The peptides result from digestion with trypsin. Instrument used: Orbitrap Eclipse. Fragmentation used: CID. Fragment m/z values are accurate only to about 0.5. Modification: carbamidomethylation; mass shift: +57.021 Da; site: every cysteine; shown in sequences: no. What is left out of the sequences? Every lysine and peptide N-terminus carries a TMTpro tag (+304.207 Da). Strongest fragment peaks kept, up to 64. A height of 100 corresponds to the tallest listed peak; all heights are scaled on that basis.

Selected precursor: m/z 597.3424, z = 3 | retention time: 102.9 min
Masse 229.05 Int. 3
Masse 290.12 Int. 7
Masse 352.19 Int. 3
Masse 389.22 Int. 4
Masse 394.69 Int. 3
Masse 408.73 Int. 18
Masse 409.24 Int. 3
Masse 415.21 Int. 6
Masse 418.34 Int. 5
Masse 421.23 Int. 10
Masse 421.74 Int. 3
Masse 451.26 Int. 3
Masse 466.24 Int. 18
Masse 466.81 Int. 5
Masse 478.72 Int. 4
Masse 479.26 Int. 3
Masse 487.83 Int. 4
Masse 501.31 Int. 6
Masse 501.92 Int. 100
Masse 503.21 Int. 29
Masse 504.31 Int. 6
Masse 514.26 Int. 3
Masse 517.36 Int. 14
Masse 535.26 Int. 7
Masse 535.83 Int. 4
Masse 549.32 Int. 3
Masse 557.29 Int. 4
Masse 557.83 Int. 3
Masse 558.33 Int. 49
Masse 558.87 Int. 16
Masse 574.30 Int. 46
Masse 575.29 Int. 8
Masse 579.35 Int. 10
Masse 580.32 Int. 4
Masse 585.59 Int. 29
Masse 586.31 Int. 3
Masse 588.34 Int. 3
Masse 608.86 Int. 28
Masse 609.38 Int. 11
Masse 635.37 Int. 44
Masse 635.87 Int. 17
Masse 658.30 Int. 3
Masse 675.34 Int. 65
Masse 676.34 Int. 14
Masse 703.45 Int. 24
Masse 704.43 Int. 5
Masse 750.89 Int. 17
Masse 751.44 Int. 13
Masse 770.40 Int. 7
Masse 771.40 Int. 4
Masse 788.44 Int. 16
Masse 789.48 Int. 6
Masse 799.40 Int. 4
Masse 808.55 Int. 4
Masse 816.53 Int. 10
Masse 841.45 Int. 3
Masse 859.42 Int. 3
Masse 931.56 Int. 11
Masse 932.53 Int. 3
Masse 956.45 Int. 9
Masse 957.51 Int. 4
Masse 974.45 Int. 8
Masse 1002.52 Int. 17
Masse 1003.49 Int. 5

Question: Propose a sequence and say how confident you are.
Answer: IVWLDALTANVDR, probability 0.99

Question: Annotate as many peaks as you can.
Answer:
m/z 290.12: y2
m/z 389.22: y3
m/z 394.69: y7^2
m/z 408.73: b4^2
m/z 418.34: b1
m/z 421.23: y8-H2O^2
m/z 466.24: b5^2
m/z 487.83: y9^2
m/z 501.92: b6^2
m/z 503.21: y4
m/z 504.31: y4+i
m/z 517.36: b2
m/z 557.29: y5-NH3
m/z 558.33: b7^2
m/z 574.30: y5
m/z 575.29: y5+i
m/z 608.86: b8^2
m/z 635.37: b9-H2O^2
m/z 658.30: y6-NH3
m/z 675.34: y6
m/z 676.34: y6+i
m/z 703.45: b3
m/z 704.43: b3+i
m/z 750.89: b11^2
m/z 770.40: y7-H2O
m/z 788.44: y7
m/z 789.48: y7+i
m/z 808.55: b12^2
m/z 816.53: b4
m/z 841.45: y8-H2O
m/z 859.42: y8
m/z 931.56: b5
m/z 932.53: b5+i
m/z 956.45: y9-H2O
m/z 974.45: y9
m/z 1002.52: b6
m/z 1003.49: b6+i